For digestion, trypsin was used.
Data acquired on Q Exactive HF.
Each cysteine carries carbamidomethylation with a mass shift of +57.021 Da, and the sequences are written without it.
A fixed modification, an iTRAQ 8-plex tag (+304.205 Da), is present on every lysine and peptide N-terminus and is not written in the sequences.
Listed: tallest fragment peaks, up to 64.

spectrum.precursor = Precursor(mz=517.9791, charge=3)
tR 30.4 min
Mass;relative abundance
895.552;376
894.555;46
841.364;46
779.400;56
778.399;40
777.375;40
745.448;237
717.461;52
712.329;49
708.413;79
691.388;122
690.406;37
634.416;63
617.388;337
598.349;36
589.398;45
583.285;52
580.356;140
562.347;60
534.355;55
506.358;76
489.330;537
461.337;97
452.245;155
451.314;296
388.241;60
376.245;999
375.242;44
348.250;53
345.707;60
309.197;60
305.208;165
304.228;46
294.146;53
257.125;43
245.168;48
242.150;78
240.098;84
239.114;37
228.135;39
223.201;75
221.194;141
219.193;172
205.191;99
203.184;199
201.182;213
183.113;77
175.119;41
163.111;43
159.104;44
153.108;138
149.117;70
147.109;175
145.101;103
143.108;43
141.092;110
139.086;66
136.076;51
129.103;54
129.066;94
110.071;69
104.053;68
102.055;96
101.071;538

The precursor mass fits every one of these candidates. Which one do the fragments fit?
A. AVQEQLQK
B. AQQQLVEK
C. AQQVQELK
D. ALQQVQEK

ALQQVQEK, labeled D.

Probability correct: 0.99
Interpreted peaks:
b1	376.245
imm Q	101.071
b2	489.330
b3	617.388
y1	451.314
b4	745.448
cleaved tag	305.208
y2	580.356
y3-NH3	691.388
a2	461.337
imm E	102.055
y3	708.413
y2-H2O	562.347
y3-H2O++	345.707
a1	348.250
a3	589.398
y3-H2O	690.406